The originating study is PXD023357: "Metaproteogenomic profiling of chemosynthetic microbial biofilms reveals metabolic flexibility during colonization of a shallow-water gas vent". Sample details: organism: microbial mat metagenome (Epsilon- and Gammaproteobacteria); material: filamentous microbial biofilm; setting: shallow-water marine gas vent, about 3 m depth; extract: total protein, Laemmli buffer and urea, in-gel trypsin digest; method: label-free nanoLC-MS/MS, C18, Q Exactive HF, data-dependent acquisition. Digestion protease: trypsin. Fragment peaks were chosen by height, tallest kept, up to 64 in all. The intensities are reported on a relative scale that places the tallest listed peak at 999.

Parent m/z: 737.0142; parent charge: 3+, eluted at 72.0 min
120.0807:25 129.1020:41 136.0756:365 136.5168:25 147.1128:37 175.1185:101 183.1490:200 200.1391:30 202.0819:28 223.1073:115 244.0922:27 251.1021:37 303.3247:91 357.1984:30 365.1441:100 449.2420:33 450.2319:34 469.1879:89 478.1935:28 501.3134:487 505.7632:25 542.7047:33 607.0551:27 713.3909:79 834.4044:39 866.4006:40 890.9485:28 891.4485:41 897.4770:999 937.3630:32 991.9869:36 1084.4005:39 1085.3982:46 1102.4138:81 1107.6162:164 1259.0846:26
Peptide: YSNIEM[Oxidation]NSM[Oxidation]PLPSPDPTKR (fairly high)
PTMs: oxidation on M6 and oxidation on M9; Calculated mass: 2208.0191 Da
Ions assigned:
136.0756  immonium Y
175.1185  y1
202.0819  int. SN
223.1073  a2
251.1021  b2
357.1984  y6++
365.1441  b3
449.2420  y8++
501.3134  y4
713.3909  y6
834.4044  y15-CH4SO++
866.4006  y15++
897.4770  y8
937.3630  b8-H2O
1084.4005  b9-H2O
1085.3982  b9-NH3
1102.4138  b9
1107.6162  y10